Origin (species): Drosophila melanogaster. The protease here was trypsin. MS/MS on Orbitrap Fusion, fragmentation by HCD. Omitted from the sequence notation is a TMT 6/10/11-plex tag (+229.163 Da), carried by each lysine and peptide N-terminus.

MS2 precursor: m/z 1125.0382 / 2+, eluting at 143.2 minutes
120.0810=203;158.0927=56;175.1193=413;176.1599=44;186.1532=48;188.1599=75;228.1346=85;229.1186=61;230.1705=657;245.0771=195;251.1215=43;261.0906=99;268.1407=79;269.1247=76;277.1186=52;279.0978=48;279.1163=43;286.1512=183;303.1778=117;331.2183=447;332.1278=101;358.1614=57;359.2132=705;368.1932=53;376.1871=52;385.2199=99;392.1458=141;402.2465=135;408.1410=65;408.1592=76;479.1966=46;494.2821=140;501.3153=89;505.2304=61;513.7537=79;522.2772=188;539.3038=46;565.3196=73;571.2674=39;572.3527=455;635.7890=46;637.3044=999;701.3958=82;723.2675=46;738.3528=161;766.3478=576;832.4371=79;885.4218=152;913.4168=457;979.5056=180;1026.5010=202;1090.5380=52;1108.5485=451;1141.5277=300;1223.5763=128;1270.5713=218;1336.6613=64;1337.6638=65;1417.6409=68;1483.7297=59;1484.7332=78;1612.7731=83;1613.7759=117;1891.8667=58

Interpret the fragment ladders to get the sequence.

Precursor record: m/z 1125.0382 | charge 2+ | neutral mass 2248.062 Da.

Take water plus a proton (19.018) as the start and read the y series from the C-terminus:
y1 175.1193: +156.1015 = R
y2 303.1778: +128.0585 = Q
y3 402.2465: +99.0687 = V
y4 501.3153: +99.0688 = V
y5 572.3527: +71.0374 = A
y6 701.3958: +129.0431 = E
y7 832.4371: +131.0413 = M
y8 979.5056: +147.0685 = F
y9 1108.5485: +129.0429 = E
y10 1223.5763: +115.0278 = D
y11 1336.6613: +113.0850 = L/I
y12 1483.7297: +147.0684 = F
y13 1612.7731: +129.0434 = E
What remains between the final y ion and the whole peptide (MH+)? 636.30 = an open gap

The b series is read from the N-terminus and starts from a proton (1.007):
b1 359.2132: +358.2059 = E with the terminal +229.16
b2 522.2772: +163.0640 = Y
b3 637.3044: +115.0272 = D
b4 766.3478: +129.0434 = E
b5 913.4168: +147.0690 = F
b6 1026.5010: +113.0842 = L/I
b7 1141.5277: +115.0267 = D
b8 1270.5713: +129.0436 = E
b9 1417.6409: +147.0696 = F

The matched peptide is EYDEFIDEFMEAVVQR, calculated mass 2248.056 Da. Telling L from I takes more than these masses.

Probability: 0.99
Interpreted peaks: Imm-F = 120.0810; y1-NH3 = 158.0927; y1 = 175.1193; int. VQ = 228.1346; int. ID = 229.1186; intact tag = 230.1705; int. DE = 245.0771; int. FM-CO = 251.1215; int. ME = 261.0906; int. EF = 277.1186; int. YD = 279.0978; int. FM = 279.1163; y2-NH3 = 286.1512; y2 = 303.1778; a1 = 331.2183; int. MEA = 332.1278; int. IDE = 358.1614; b1 = 359.2132; int. FID = 376.1871; y3-NH3 = 385.2199; int. DEF = 392.1458; y3 = 402.2465; int. YDE = 408.1410; int. EFM = 408.1592; int. FMEA = 479.1966; a2 = 494.2821; y4 = 501.3153; int. DEFI = 505.2304; b2 = 522.2772; y5 = 572.3527; b3 = 637.3044; y6 = 701.3958; a4 = 738.3528; b4 = 766.3478; y7 = 832.4371; a5 = 885.4218; b5 = 913.4168; y8 = 979.5056; b6 = 1026.5010; y9-H2O = 1090.5380; y9 = 1108.5485; b7 = 1141.5277; y10 = 1223.5763; b8 = 1270.5713; y11 = 1336.6613; y11 13C = 1337.6638; b9 = 1417.6409; y12 = 1483.7297; y12 13C = 1484.7332; y13 = 1612.7731; y13 13C = 1613.7759